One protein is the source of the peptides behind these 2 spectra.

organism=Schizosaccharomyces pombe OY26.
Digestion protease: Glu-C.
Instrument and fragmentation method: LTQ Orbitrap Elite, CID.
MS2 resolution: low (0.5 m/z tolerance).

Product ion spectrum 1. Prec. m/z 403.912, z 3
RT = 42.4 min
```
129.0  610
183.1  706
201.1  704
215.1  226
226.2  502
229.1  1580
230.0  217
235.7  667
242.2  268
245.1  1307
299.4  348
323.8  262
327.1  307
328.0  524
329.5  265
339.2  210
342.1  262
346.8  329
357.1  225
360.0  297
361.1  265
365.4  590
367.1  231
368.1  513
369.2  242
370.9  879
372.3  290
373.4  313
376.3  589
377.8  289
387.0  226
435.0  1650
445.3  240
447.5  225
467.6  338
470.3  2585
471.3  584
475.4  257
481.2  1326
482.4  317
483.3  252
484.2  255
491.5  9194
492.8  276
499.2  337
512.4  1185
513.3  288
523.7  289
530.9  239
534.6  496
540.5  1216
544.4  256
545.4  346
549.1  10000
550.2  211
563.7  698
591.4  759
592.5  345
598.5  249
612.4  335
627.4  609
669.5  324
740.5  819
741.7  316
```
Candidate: LDIKAAKPKPE
Reliability: confident, 99%
Close rivals: none close
Annotated peaks: 229.1 -> b2+; 245.1 -> y2+; 342.1 -> b3+; 370.9 -> y7++ or b7++; 435.0 -> y8++; 470.3 -> y4+ or b4+; 491.5 -> y9++; 549.1 -> y10++; 598.5 -> y5+; 612.4 -> b6+; 669.5 -> y6+; 740.5 -> y7+ or b7+

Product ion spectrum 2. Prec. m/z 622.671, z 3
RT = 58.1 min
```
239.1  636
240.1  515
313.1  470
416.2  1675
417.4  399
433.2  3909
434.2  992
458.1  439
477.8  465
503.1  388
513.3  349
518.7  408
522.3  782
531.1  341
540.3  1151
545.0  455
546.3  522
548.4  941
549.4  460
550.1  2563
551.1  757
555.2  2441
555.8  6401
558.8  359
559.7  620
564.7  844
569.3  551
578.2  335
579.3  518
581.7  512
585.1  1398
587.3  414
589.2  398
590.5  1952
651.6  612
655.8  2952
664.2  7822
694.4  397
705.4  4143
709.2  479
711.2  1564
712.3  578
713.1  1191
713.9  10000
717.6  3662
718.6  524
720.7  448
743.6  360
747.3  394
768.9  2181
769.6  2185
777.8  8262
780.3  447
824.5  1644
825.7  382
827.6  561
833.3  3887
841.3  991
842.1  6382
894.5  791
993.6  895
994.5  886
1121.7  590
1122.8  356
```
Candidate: AIQKVFARQIYDSRGN
Reliability: confident, 99%
Close rivals: none close
Annotated peaks: 313.1 -> b3+; 416.2 -> y4-NH3+; 417.4 -> y4-NH3+ isotope; 433.2 -> y4+; 434.2 -> y4+ isotope; 540.3 -> b5+; 548.4 -> y5+; 549.4 -> y5+ isotope; 555.2 -> y9++; 590.5 -> y10++; 664.2 -> y11++; 711.2 -> y6+; 712.3 -> y6+ isotope; 713.9 -> y12++; 717.6 -> b12++; 768.9 -> y13-NH3++ or y13-H2O++; 777.8 -> y13++; 824.5 -> y7+; 841.3 -> y14++

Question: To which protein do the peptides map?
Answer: Enolase 1-1 (eno101, P40370).

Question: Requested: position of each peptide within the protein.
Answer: AIQKVFARQIYDSRGN (2-17), LDIKAAKPKPE (260-270).

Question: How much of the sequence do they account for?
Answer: Of 439 residues, they cover 27 (6%).